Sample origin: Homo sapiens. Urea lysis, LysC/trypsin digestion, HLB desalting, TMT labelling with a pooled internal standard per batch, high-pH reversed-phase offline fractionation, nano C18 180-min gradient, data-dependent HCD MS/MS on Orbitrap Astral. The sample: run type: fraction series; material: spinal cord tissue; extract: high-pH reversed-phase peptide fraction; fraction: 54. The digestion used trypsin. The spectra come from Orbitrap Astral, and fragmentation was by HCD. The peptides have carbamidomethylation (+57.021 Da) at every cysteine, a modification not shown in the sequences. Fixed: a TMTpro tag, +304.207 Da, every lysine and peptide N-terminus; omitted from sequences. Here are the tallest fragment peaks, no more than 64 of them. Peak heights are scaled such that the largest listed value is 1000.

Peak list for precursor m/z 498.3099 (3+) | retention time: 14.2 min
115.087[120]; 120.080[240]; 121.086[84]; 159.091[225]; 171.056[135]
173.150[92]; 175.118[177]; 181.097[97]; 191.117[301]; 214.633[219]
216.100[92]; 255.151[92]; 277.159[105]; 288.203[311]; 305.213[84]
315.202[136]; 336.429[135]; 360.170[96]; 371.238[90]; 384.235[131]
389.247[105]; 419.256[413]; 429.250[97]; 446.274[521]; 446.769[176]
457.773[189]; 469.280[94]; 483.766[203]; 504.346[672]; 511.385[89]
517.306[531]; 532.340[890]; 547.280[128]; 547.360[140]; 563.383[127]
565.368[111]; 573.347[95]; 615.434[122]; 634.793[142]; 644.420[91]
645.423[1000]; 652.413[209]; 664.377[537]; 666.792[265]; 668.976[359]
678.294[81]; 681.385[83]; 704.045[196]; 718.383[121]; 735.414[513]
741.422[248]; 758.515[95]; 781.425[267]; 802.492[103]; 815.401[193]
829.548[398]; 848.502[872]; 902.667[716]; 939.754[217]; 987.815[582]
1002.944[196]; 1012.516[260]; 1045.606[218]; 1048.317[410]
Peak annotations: 120.080 = immonium F, 175.118 = y1+, 214.633 = y4-H2O++, 288.203 = y2+, 305.213 = tag ion, 371.238 = y3-H2O+, 389.247 = y3+, 419.256 = b1+, 429.250 = y4-NH3+, 446.274 = y4+, 504.346 = a2+, 517.306 = y5+, 532.340 = b2+, 645.423 = b3+, 664.377 = y6+, 718.383 = y7-NH3+, 735.414 = y7+, 758.515 = b4+, 829.548 = b5+, 848.502 = y8+
Matches:
1. NIILAFAGTLR [0.99]
Modified residues: only the fixed ones
Calculated monoisotopic mass: 1491.9098 Da
Error: -1.3 ppm
Share of listed intensity explained: 49%
Source protein: Glycogen debranching enzyme (AGL, P35573)
Location: 1122-1132
Species: Homo sapiens